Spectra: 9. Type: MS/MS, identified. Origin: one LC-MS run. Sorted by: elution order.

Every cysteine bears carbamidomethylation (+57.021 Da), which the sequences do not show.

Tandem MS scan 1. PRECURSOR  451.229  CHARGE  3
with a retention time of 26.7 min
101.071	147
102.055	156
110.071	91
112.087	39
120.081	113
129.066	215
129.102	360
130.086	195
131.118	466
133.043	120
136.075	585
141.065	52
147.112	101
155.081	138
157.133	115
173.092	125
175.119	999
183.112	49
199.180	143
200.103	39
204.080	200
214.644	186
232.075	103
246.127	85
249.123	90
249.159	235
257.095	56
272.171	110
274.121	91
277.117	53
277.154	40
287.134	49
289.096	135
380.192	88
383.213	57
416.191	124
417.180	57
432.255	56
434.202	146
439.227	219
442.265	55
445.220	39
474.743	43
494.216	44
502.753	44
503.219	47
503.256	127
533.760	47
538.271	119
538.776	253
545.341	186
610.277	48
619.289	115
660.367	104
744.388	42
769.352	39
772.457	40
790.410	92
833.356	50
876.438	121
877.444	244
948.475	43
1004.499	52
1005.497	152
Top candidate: TSSKASAEMRQR
ID confidence: 0.90
Modifications: none | Monoisotopic mass: 1350.6674 Da | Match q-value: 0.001 | Order not shown by the fragments: T1-S3, A7-Q11
Peak identities: 175.119 y1; 790.410 y6; 877.444 y7; 439.227 y7++; 948.475 y8; 474.743 y8++; 538.776 y9++; 442.265 y3-NH3; 445.220 precursor-H2O+++; 101.071 immonium Q; 102.055 immonium E; 112.087 immonium R-NH3

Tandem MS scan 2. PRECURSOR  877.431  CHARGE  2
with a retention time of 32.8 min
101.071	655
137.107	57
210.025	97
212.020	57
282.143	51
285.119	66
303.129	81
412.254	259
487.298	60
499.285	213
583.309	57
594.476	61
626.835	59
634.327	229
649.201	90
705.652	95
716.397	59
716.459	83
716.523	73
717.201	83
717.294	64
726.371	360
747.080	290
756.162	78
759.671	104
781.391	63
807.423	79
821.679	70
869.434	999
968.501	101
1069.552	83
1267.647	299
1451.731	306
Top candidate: SSQPSPTTVPASDSPPAK
ID confidence: 0.90
Modifications: none | Monoisotopic mass: 1752.8530 Da | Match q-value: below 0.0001 | Order not shown by the fragments: S1-Q3, P4-S5, P6-T7, P10-D13, P15-K18
Peak identities: 412.254 y4; 499.285 y5; 869.434 y9; 968.501 y10; 1069.552 y11; 1267.647 y13; 634.327 y13++; 1451.731 y15; 726.371 y15++; 303.129 b3; 781.391 y16-H2O++; 285.119 b3-H2O; 282.143 internal-PSP; 583.309 internal-PSPTTV; 101.071 immonium Q

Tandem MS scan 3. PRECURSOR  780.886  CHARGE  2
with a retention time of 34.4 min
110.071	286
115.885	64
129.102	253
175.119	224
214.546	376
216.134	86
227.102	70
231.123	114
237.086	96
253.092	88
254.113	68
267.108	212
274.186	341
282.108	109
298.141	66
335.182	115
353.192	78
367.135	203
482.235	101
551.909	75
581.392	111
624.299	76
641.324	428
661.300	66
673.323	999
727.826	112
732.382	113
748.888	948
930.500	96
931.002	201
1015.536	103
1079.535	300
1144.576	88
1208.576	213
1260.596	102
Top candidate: SKHESM[Oxidation]ISELEVR
ID confidence: 0.99
Modifications: oxidation on M6 | Monoisotopic mass: 1559.7614 Da | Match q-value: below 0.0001 | Order not shown by the fragments: S1-K2, S5-I7, S8-E11
Peak identities: 175.119 y1; 274.186 y2; 732.382 y6; 1079.535 y9; 1208.576 y10; 673.323 y11++; 216.134 b2; 353.192 b3; 482.235 b4; 1015.536 y9-CH4SO; 1144.576 y10-CH4SO; 641.324 y11-CH4SO++; 335.182 b3-H2O; 748.888 precursor-CH4SO++; 267.108 internal-HE; 110.071 immonium H

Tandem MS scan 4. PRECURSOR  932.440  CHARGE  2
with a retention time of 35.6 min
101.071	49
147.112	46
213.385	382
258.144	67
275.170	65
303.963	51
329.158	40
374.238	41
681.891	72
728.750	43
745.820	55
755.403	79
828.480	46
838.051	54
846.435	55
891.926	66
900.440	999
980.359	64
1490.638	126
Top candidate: RGDALIEM[Oxidation]ESEQDVQK
ID confidence: 0.90
Modifications: oxidation on M8 | Monoisotopic mass: 1862.8680 Da | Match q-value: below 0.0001 | Order not shown by the fragments: R1-D3, A4-E7, M8-D13
Peak identities: 147.112 y1; 275.170 y2; 374.238 y3; 329.158 b3; 755.403 b7; 1490.638 b13; 745.820 b13++; 258.144 y2-NH3; 900.440 precursor-CH4SO++; 101.071 immonium Q

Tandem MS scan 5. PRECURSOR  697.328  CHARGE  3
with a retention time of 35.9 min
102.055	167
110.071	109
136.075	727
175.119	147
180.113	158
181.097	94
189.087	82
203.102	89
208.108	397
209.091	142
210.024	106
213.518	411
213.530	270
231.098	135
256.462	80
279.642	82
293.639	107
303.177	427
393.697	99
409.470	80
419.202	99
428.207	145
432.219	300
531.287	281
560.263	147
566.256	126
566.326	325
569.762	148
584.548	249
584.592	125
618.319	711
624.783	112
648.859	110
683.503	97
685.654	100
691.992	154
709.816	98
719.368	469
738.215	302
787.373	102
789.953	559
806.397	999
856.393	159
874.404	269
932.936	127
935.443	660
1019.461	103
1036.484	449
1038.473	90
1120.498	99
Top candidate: QPPGSHLSSYTESTSVEQR
ID confidence: 0.99
Modifications: none | Monoisotopic mass: 2088.9712 Da | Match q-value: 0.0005 | Order not shown by the fragments: Q1-P2, P3-Y10
Peak identities: 175.119 y1; 303.177 y2; 432.219 y3; 531.287 y4; 618.319 y5; 719.368 y6; 806.397 y7; 935.443 y8; 1036.484 y9; 932.936 y17++; 1019.461 y9-NH3; 208.108 b2-H2O; 209.091 b2-NH3; 293.639 b6-H2O++; 787.373 b8-NH3; 393.697 b8-H2O++; 874.404 b9-NH3; 569.762 b11-NH3++; 189.087 internal-ST; 203.102 internal-TE-CO; 231.098 internal-TE; 102.055 immonium E; 110.071 immonium H; 136.075 immonium Y

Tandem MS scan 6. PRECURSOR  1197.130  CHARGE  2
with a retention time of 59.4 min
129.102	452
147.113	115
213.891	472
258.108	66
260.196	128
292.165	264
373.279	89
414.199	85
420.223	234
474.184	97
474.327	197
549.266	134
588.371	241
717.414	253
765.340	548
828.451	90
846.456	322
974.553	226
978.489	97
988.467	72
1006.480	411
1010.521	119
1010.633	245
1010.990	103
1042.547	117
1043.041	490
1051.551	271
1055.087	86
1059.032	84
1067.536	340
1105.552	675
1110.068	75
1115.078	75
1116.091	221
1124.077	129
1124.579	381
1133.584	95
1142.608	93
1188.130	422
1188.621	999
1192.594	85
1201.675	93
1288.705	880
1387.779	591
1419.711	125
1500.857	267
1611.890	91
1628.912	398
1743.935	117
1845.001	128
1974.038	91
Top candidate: YKQETDQLVSNLKEENTLLK
ID confidence: 0.99
Modifications: none | Monoisotopic mass: 2392.2486 Da | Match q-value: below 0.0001 | Order not shown by the fragments: Y1-K2, N11-L12
Peak identities: 147.113 y1; 260.196 y2; 373.279 y3; 474.327 y4; 588.371 y5; 717.414 y6; 846.456 y7; 974.553 y8; 1201.675 y10; 1288.705 y11; 1387.779 y12; 1500.857 y13; 1628.912 y14; 1743.935 y15; 1845.001 y16; 1974.038 y17; 1051.551 y18++; 292.165 b2; 420.223 b3; 549.266 b4; 765.340 b6; 1006.480 b8; 1105.552 b9; 1192.594 b10; 1419.711 b12; 1010.990 b17++; 1067.536 b18++; 1124.077 b19++; 129.102 y1-H2O; 828.451 y7-H2O; 1611.890 y14-NH3; 1042.547 y18-H2O++; 1043.041 y18-NH3++; 988.467 b8-H2O; 1059.032 b18-NH3++; 1115.078 b19-H2O++; 978.489 a8; 1188.130 precursor-H2O++; 1188.621 precursor-NH3++; 258.108 internal-QE; 474.184 internal-QETD

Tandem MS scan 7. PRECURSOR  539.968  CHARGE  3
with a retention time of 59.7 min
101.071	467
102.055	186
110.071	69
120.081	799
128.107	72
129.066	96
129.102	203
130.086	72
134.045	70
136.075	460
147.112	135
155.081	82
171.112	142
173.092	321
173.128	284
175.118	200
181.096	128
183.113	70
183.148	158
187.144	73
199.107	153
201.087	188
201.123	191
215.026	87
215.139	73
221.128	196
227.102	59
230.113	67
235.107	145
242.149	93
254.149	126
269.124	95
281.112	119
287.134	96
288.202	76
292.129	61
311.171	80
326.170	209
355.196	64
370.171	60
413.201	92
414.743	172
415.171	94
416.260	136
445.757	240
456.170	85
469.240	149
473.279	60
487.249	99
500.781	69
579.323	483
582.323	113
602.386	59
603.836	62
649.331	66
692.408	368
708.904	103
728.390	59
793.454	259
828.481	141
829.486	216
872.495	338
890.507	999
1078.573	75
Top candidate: VTQGTLQPTLYQIR
ID confidence: 0.99
Modifications: none | Monoisotopic mass: 1616.8886 Da | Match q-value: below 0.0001 | Order not shown by the fragments: V1-T2, Q3-T5, L6-Q7
Peak identities: 175.118 y1; 288.202 y2; 416.260 y3; 579.323 y4; 692.408 y5; 793.454 y6; 890.507 y7; 445.757 y7++; 201.123 b2; 487.249 b5; 728.390 b7; 872.495 y7-H2O; 500.781 y8-H2O++; 183.113 b2-H2O; 311.171 b3-H2O; 469.240 b5-H2O; 582.323 b6-H2O; 173.128 a2; 171.112 internal-PT-CO; 181.096 internal-PT-H2O; 187.144 internal-TL-CO; 199.107 internal-PT; 215.139 internal-TL; 230.113 internal-TQ; 242.149 internal-LQ; 269.124 internal-TQG-H2O; 287.134 internal-TQG; 292.129 internal-YQ; 101.071 immonium Q; 136.075 immonium Y

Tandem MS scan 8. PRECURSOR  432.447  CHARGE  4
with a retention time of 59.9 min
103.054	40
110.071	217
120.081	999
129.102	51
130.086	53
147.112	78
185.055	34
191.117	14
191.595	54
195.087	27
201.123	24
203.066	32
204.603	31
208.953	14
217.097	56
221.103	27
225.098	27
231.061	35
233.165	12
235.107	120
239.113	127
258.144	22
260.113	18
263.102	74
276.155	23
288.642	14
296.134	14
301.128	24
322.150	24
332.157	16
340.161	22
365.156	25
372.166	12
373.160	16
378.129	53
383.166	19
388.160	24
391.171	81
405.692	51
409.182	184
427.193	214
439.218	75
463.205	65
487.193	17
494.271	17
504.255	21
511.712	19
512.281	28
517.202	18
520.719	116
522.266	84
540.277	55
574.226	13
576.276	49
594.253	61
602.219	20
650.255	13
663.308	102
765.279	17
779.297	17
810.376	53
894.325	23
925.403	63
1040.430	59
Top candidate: HTTSIFDDFSHYEK
ID confidence: 0.99
Modifications: none | Monoisotopic mass: 1725.7635 Da | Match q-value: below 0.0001 | Order not shown by the fragments: H1-T2
Peak identities: 147.112 y1; 276.155 y2; 439.218 y3; 576.276 y4; 288.642 y4++; 663.308 y5; 332.157 y5++; 810.376 y6; 405.692 y6++; 925.403 y7; 463.205 y7++; 1040.430 y8; 520.719 y8++; 594.253 y9++; 239.113 b2; 340.161 b3; 427.193 b4; 540.277 b5; 129.102 y1-H2O; 130.086 y1-NH3; 258.144 y2-H2O; 511.712 y8-H2O++; 221.103 b2-H2O; 322.150 b3-H2O; 409.182 b4-H2O; 522.266 b5-H2O; 512.281 a5; 201.123 internal-SI; 203.066 internal-DD-CO; 217.097 internal-FS-H2O; 225.098 internal-SH; 231.061 internal-DD; 235.107 internal-FS; 263.102 internal-FD; 301.128 internal-HY; 372.166 internal-FSH; 378.129 internal-FDD; 388.160 internal-SHY; 487.193 internal-DFSH; 517.202 internal-SHYE; 110.071 immonium H; 120.081 immonium F

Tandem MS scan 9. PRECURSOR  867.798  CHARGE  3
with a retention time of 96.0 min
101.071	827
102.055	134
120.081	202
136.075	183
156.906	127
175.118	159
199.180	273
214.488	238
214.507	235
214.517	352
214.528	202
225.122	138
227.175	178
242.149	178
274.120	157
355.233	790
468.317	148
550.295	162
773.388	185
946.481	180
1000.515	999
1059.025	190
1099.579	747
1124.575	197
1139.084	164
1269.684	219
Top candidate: LLQLQNFNTLM[Oxidation]AVVGGLSHSSISR
ID confidence: 0.90
Modifications: oxidation on M11 | Monoisotopic mass: 2600.3745 Da | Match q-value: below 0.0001 | Order not shown by the fragments: Q5-N6, F7-M11, A12-V13, G15-L17, S18-S23
Peak identities: 175.118 y1; 773.388 y7; 1000.515 y10; 1099.579 y11; 550.295 y11++; 1269.684 y13; 946.481 y18++; 227.175 b2; 355.233 b3; 468.317 b4; 1059.025 y20-NH3++; 199.180 a2; 242.149 internal-LQ; 101.071 immonium Q; 120.081 immonium F

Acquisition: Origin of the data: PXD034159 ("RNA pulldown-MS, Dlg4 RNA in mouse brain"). The sample was sourced from Mus musculus. Recorded for this sample: material: brain lysate; extract: RNA pulldown eluate (biotin elution). Proteins were cut into peptides with trypsin. Acquisition instrument: Q Exactive HF.